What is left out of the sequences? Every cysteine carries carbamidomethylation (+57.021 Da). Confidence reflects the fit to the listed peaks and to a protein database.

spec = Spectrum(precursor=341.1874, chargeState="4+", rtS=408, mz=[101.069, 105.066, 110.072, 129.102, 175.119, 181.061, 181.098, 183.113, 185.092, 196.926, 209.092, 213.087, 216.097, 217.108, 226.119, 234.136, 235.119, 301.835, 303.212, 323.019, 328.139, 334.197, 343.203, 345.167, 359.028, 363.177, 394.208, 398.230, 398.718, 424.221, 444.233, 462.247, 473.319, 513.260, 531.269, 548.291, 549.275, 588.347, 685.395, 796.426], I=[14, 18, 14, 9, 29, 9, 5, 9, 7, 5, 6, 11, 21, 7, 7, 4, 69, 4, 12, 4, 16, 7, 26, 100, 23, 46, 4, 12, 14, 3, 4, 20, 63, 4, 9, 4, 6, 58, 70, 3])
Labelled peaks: imm. Q = 101.069; imm. H = 110.072; y1 = 175.119; internal PD-CO = 185.092; internal PD = 213.087; internal SQ = 216.097; b2-H2O = 217.108; internal PQ = 226.119; b2 = 235.119; y2 = 303.212; y6-H2O^2 = 334.197; y6^2 = 343.203; b3-H2O = 345.167; b3 = 363.177; y7-H2O^2 = 398.230; y7-NH3^2 = 398.718; b4-H2O = 444.233; b4 = 462.247; y4 = 473.319; b5-H2O = 531.269; b5 = 549.275; y5 = 588.347; y6 = 685.395; y7-NH3 = 796.426
Candidate sequences:
- HPQVSQPDGLKR 0.99
Mass error: -0.5 ppm | Matched intensity: 83% | Cleavages seen: 9 of 11 | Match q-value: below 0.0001 | Protein match: Uncharacterized protein (SMACR_03617, A0A8S8ZZ68) | Measured neutral mass: 1360.720 Da | Residues the ladder does not order: H1-P2, G9-L10

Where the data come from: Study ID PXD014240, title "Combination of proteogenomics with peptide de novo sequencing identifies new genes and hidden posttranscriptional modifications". Sample origin: Sordaria macrospora. Recorded for this sample: strain: R19027 (wild type); genotype: wild type; genome: PRJNA391581; material: mycelium; time: 7 days; medium: BMM liquid medium; method: trypsin digestion, pH 8. enzyme=trypsin.